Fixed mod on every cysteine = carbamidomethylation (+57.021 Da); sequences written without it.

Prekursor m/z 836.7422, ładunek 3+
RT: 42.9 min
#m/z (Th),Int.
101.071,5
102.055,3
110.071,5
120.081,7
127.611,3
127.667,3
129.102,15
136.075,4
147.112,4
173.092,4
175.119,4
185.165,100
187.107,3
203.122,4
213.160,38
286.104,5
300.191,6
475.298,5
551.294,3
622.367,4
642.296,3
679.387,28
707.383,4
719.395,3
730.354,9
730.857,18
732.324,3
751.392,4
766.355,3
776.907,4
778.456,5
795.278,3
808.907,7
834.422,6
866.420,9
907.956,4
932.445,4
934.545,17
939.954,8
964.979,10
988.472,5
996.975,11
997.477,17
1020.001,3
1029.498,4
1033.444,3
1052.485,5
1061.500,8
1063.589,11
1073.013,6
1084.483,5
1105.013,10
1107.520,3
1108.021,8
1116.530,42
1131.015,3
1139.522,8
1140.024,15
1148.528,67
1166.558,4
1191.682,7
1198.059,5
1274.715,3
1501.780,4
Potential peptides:
  LVSSENFDDYM(+15.99)KEVGVGFATRK [0.99]
Elemental formula: C110H170N28O37S
Calculated monoisotopic mass: 2507.2002 Da
Precursor error: +1.8 ppm
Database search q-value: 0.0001
Protein match: Fatty acid-binding protein, adipocyte (FABP4, P15090)
Residues: 11-32
Species: Homo sapiens
Neutral mass: 2507.205 Da
Order taken from the database: Y10-M11, V14-G15, A19-R21
Assignments:
* 102.06 = E immonium
* 120.08 = F immonium
* 129.10 = y(1)-18
* 136.08 = Y immonium
* 147.11 = y(1)
* 173.09 = int(AT)
* 185.17 = a(2)
* 187.11 = int(VS)
* 213.16 = b(2)
* 300.19 = b(3)
* 475.30 = y(4)
* 622.37 = y(5)
* 679.39 = y(6)
* 719.40 = y(13)-64^2+
* 751.39 = y(13)^2+
* 776.91 = y(14)-64^2+
* 778.46 = y(7)
* 808.91 = y(14)^2+
* 834.42 = y(15)-64^2+
* 866.42 = y(15)^2+
* 907.96 = y(16)-64^2+
* 934.55 = y(9)
* 939.95 = y(16)^2+
* 964.98 = y(17)-64^2+
* 988.47 = y(17)-17^2+
* 996.98 = y(17)^2+
* 997.48 = y(17)^2+ isotope
* 1029.50 = y(18)-64^2+
* 1052.49 = y(18)-18^2+
* 1061.50 = y(18)^2+
* 1063.59 = y(10)
* 1073.01 = y(19)-64^2+
* 1105.01 = y(19)^2+
* 1116.53 = y(20)-64^2+
* 1139.52 = y(20)-18^2+
* 1140.02 = y(20)-17^2+
* 1148.53 = y(20)^2+
* 1191.68 = y(11)
* 1198.06 = y(21)^2+
* 1274.72 = y(12)-64
* 1501.78 = y(13)

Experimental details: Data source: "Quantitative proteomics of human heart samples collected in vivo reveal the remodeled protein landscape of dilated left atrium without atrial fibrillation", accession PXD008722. Species: Homo sapiens. Sample details: material: right atrium biopsy; clinical group: mitral valve regurgitation; fraction: 9. Cleaved with trypsin. For these measurements the instrument was Q Exactive and fragmentation was done by HCD.